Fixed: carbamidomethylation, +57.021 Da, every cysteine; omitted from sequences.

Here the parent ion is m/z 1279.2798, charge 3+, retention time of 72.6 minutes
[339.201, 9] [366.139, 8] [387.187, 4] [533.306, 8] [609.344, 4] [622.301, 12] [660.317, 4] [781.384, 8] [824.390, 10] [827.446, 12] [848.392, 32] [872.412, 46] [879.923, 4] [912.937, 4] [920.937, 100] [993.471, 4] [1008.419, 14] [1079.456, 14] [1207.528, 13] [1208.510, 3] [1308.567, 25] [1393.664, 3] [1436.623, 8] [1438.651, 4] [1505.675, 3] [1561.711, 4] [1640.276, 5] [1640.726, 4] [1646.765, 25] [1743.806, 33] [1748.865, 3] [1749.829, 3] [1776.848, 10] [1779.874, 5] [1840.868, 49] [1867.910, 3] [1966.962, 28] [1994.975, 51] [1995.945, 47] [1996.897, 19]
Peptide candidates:
1. AFPQLGGRPGPEGEGSLESQPPPLQTQACPESSCLR isolated at M+1: 0.65
2. AFPQLGGRPGPEGEGSLESQ(deam)PPPLQTQACPESSCLR: 0.20
Observed mass: 3834.818 Da (M+1 peak)
Labelled peaks for the first candidate: y5 = 622.301, y7 = 848.392, y8 = 1008.419, y9 = 1079.456, y10 = 1207.528, y11 = 1308.567, y12 = 1436.623, y14 = 1646.765, y15 = 1743.806, y15++ = 872.412, y16 = 1840.868, y16++ = 920.937, b8 = 827.446, b14 = 1393.664, b18 = 1779.874, b20 = 1994.975, a20 = 1966.962, internal PQL = 339.201, internal EGSL = 387.187, internal PPPLQ = 533.306, internal PQLGGR = 609.344

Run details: The specimen is from Homo sapiens. Experimental condition: strain: VM-CUB-1; material: cultured cells; genotype: empty vector control; health: urothelial carcinoma; medium: DMEM GlutaMAX with 10% fetal calf serum. Peptides were generated by digestion with trypsin. Mass spectrometer: Q Exactive. Fragmentation method: HCD.